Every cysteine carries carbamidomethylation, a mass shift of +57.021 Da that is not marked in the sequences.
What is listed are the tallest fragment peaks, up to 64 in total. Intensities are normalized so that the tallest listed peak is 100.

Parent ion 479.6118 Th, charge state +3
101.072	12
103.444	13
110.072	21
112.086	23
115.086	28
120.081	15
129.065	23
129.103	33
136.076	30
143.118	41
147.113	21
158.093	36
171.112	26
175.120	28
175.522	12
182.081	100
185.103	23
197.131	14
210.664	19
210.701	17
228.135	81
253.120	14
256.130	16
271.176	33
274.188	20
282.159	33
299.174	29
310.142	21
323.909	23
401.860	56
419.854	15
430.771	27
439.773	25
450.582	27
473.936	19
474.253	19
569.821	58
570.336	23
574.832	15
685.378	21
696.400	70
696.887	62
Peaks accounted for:
175.120	y1
569.821	y11++
171.112	b2
299.174	b3
158.093	y1-NH3
143.118	a2
271.176	a3
473.936	parent-NH3+++
101.072	Imm-Q
112.086	Imm-R-NH3
Suggested sequence: IGQLANALVPVADR
P(correct): 60%
Close rivals: something else (40%)

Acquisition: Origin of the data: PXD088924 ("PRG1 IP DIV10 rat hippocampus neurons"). This sample is of Rattus norvegicus origin. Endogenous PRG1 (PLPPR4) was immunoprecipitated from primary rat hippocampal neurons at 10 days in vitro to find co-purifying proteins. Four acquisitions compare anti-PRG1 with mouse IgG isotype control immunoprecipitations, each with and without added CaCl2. Recorded for this sample: material: primary hippocampal neurons, immunoprecipitate; time: 10 days in vitro. The sample was digested using trypsin. Instrument | Q Exactive HF-X. Note that fragments of known charge are reported as if singly charged.